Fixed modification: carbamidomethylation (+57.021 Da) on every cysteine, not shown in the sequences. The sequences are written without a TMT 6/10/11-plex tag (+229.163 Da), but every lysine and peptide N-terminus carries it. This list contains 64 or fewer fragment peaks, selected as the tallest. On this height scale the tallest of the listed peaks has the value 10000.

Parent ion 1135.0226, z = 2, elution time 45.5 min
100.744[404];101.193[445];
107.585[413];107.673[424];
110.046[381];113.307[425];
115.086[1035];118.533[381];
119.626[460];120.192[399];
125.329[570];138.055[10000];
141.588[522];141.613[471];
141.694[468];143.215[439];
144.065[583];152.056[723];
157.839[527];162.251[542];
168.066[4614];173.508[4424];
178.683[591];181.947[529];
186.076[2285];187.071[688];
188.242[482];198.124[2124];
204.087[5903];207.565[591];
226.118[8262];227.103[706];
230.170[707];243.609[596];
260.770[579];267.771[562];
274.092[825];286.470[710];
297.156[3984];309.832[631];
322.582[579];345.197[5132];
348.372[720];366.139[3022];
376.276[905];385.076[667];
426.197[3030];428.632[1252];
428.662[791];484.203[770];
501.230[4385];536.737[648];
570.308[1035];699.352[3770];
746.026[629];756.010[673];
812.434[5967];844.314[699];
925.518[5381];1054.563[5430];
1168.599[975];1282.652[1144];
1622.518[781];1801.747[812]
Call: DPQELLEGGNQGEGDPQAEG [90%]
Modified residues: only the fixed ones
Elemental formula: C90[13C]4H146N25[15N]O39
Precursor mass error: -1.7 ppm
Bond coverage: 9 of 19
Protein match: Protein phosphatase 1F (PPM1F, P49593)
Neutral mass: 2268.031 Da
Cleavage: one end was not made by the enzyme
Fragment assignments: 187.071 -> y2-H2O, 230.170 -> intact tag, 297.156 -> internal PQA, 345.197 -> b1, 426.197 -> internal PQAE, 484.203 -> y5-NH3, 501.230 -> y5, 570.308 -> b3, 699.352 -> b4, 812.434 -> b5, 925.518 -> b6, 1054.563 -> b7, 1168.599 -> b9, 1282.652 -> b10

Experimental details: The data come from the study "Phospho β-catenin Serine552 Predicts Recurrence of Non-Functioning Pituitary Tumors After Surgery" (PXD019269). The sample was prepared from Homo sapiens. Recorded for this sample: material: pituitary tumour tissue; clinical group: non-functioning pituitary tumour; extract: TiO2 phosphopeptide enrichment; tmt channels: non-invasive/non-recurrent (126), invasive (127, 129), recurrent (130); fraction: bRPLC fraction 6. Protein digestion was performed with trypsin. Mass spectrometer LTQ Orbitrap, fragmentation HCD.